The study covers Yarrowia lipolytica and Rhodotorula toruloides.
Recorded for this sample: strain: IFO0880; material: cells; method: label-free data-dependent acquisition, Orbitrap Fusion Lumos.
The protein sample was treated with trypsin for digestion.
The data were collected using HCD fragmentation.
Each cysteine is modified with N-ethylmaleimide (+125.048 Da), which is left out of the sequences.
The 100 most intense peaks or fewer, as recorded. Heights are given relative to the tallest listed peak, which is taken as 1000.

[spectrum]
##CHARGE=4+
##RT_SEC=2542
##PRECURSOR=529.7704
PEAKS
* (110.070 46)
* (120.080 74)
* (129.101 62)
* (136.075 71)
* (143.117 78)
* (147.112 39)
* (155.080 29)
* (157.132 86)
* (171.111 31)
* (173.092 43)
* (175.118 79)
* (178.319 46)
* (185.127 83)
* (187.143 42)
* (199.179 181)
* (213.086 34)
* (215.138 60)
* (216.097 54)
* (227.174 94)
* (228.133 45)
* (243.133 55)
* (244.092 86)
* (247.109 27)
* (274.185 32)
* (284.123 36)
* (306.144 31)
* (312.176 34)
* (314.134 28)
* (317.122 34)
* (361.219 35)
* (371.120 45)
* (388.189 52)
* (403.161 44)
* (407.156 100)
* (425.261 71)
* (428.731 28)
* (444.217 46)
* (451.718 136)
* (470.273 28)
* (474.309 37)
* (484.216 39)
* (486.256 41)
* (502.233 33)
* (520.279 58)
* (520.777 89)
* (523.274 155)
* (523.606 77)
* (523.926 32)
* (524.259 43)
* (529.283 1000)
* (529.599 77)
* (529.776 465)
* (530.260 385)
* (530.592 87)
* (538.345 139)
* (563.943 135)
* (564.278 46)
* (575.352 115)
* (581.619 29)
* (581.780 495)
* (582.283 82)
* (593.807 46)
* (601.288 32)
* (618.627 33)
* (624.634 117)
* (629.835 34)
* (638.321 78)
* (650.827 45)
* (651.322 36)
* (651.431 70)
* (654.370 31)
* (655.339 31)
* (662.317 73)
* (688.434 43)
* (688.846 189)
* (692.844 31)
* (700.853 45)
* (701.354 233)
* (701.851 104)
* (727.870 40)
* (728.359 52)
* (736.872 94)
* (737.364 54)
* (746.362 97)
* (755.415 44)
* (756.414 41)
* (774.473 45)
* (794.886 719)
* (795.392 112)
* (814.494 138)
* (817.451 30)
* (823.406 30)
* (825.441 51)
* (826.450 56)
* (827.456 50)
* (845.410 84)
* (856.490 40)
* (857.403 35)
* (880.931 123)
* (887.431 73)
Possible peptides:
1) ILEATPDTLPHRPSM(ox)HER	confident
Error: -0.3 ppm
Backbone bonds with an ion: 9 of 17
Precursor neutral mass: 2115.052 Da
Residues whose order the peaks leave open: P10-E17
Fragment assignments: 175.118 y1; 581.780 y9^2+; 388.189 y9^3+; 638.321 y10^2+; 688.846 y11^2+; 746.362 y12^2+; 794.886 y13^2+; 845.410 y14^2+; 563.943 y14^3+; 880.931 y15^2+; 227.174 b2; 524.259 y4-CH4SO; 199.179 a2; 314.134 internal-TPD; 110.070 imm(H); 564.278 y14^3+ M+1; 582.283 y9^2+ M+1; 795.392 y13^2+ M+1
Another precursor seems to contribute: NEYILLHR, 2+, precursor 529.29. Ions: 244.092 b2; 312.176 y2; 407.156 b3; 425.261 y3; 538.345 y4; 651.431 y5; 814.494 y6